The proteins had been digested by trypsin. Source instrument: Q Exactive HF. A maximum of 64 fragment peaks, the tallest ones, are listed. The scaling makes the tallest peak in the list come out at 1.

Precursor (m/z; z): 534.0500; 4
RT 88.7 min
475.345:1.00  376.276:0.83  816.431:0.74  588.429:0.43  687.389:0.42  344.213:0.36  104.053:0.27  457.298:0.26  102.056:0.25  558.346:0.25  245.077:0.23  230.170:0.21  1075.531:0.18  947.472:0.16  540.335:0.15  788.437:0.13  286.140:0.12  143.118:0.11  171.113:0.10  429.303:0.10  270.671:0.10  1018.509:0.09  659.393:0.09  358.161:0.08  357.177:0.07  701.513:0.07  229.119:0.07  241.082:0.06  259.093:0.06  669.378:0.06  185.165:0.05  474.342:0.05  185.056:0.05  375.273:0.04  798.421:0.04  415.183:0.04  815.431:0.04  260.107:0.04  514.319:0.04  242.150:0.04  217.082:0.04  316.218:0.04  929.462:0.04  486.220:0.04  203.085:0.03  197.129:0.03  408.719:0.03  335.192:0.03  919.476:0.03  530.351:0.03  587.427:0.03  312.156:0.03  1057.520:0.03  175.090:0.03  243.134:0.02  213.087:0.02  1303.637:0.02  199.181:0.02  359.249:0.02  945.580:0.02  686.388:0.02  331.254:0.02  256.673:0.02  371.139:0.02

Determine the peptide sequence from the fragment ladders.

Precursor at m/z 534.0500 and 4+, hence neutral mass 2132.171 Da.

Reading the y ions from the C-terminus, with water plus a proton (19.018) as the start:
y1 376.276: +357.258 = K(+229.16)
y2 475.345: +99.069 = V
y3 588.429: +113.084 = L/I
y4 701.513: +113.084 = L/I
y6 945.580: +244.067 = perhaps D + E (order unknown)
MH+ minus the last y ion: 1187.60 = an unread stretch

b series, N-terminal residue first, counted from a proton (1.007):
b1 344.213: +343.206 = N with the terminal +229.16
b2 457.298: +113.085 = L/I
b3 558.346: +101.048 = T
b4 687.389: +129.043 = E
b5 816.431: +129.042 = E
b6 947.472: +131.041 = M
b7 1018.509: +71.037 = A
b8 1075.531: +57.022 = G
b10 1303.637: +228.106 = perhaps D + L/I, or E + V, or M + P (order unknown)

Given the precursor mass, the b ion at 1075.531 and the y ion at 945.580 break bonds that are 113.07 apart: L/I
Given the precursor mass, the b ion at 1303.637 and the y ion at 945.580 break bonds that are 115.03 apart: D
Given the precursor mass, the b ion at 1303.637 and the y ion at 701.513 break bonds that are 129.04 apart: E

Answer: the peptide is [TMT6plex]-NLTEEMAGLDEIIVK[TMT6plex], with calculated mass 2132.180 Da. Note that the steps do not separate L from I.

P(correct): 90%
Peak identities: 376.276 -> y1; 475.345 -> y2; 588.429 -> y3; 701.513 -> y4; 945.580 -> y6; 659.393 -> y10++; 788.437 -> y12++; 344.213 -> b1; 457.298 -> b2; 558.346 -> b3; 687.389 -> b4; 816.431 -> b5; 947.472 -> b6; 1018.509 -> b7; 1075.531 -> b8; 1303.637 -> b10; 359.249 -> y1-NH3; 540.335 -> b3-H2O; 669.378 -> b4-H2O; 798.421 -> b5-H2O; 929.462 -> b6-H2O; 1057.520 -> b8-H2O; 316.218 -> a1; 429.303 -> a2; 530.351 -> a3; 919.476 -> a6; 143.118 -> int(GL-CO); 171.113 -> int(GL); 175.090 -> int(MA-CO); 203.085 -> int(MA); 217.082 -> int(DE-CO); 229.119 -> int(LD); 241.082 -> int(EE-H2O); 242.150 -> int(AGL); 243.134 -> int(EI); 245.077 -> int(DE); 259.093 -> int(EE); 260.107 -> int(MAG); 286.140 -> int(GLD); 357.177 -> int(AGLD); 358.161 -> int(LDE); 415.183 -> int(GLDE); 102.056 -> immonium E; 104.053 -> immonium M; 230.170 -> cleaved tag